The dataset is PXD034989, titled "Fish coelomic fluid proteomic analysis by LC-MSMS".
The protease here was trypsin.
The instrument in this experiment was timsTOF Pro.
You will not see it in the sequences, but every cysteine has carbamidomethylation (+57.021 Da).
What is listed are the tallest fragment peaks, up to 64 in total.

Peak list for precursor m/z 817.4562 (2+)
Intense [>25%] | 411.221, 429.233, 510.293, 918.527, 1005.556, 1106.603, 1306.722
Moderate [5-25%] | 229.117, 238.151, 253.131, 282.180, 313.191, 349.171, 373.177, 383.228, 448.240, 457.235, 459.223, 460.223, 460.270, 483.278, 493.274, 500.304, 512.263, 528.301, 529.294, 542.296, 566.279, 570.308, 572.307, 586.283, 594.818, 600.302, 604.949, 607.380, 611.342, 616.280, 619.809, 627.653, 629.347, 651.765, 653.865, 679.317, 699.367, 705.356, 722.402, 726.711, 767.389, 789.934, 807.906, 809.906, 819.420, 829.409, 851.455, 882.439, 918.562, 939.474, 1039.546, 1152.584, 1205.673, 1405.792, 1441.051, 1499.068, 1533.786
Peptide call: VEVTVTSPVDFLSLK
Match confidence: 99%
Runners-up: nothing close
Formula: C75H124N16O24
Precursor error: +0.2 ppm
Backbone bonds with an ion: 8 of 14
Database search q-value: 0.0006
Protein: Apolipoprotein B-100 isoform X1 (apobb.2, A0A9R0AKD4)
Position in protein: 1242-1256
Marked peaks: 229.117 -> b2; 411.221 -> b4-H2O; 429.233 -> b4; 459.223 -> int. PVDF; 500.304 -> a5; 510.293 -> b5-H2O; 528.301 -> b5; 572.307 -> int. PVDFL; 607.380 -> y5; 611.342 -> b6-H2O; 629.347 -> b6; 653.865 -> y12(2+); 722.402 -> y6; 918.527 -> y8; 1005.556 -> y9; 1106.603 -> y10; 1205.673 -> y11; 1306.722 -> y12; 1405.792 -> y13